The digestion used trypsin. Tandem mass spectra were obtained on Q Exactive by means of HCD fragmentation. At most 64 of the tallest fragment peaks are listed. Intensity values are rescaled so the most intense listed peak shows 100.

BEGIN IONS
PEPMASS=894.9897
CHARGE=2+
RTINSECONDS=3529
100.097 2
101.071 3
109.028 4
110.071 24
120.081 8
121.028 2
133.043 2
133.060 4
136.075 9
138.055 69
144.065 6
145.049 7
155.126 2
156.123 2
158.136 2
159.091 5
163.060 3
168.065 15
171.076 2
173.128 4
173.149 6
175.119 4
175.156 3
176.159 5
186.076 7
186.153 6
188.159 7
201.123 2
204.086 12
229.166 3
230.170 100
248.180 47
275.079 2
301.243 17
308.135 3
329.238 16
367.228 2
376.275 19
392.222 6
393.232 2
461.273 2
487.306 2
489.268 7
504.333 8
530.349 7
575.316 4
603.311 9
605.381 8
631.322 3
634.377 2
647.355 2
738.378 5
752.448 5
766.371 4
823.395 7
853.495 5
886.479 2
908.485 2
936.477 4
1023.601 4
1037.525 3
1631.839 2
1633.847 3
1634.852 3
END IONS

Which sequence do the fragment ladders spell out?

The precursor has m/z 894.9897 and charge 2+, which gives a neutral mass of 1787.965 Da.

y series (read from the C-terminus; start 19.018, water plus a proton):
y1 376.275: +357.257 = K(+229.16)
y2 504.333: +128.058 = Q
y3 605.381: +101.048 = T
y4 752.448: +147.067 = F
y5 853.495: +101.047 = T
y7 1023.601: +170.106 = a gap consistent with A + V, or G + L/I
Last y -> MH+ (whole peptide): 765.37 = a gap (residues unknown)

b ladder as read from the N-terminus, with a proton (1.007) as the base:
b1 329.238: +328.231 = V with the terminal +229.16
b2 489.268: +160.030 = C(+57.02)
b3 603.311: +114.043 = N
b4 766.371: +163.060 = Y
b5 823.395: +57.024 = G
b6 936.477: +113.082 = L/I
b7 1037.525: +101.048 = T

The match is the peptide (tmt)-VC(cam)NYGLTFTQK(tmt). Its calculated mass is 1787.965 Da. The steps do not tell L from I, so the letters chosen there are not shown by the ladders.

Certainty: confident
Matched peaks: y1 376.275; y2 504.333; y3 605.381; y4 752.448; y5 853.495; y7 1023.601; b1 329.238; b2 489.268; b3 603.311; b4 766.371; b5 823.395; b6 936.477; b7 1037.525; y2-17 487.306; a1 301.243; a2 461.273; a3 575.316; a4 738.378; a6 908.485; parent-17^2+ 886.479; Q immonium 101.071; F immonium 120.081; C(cam) immonium 133.043; Y immonium 136.075; cleaved tag 230.170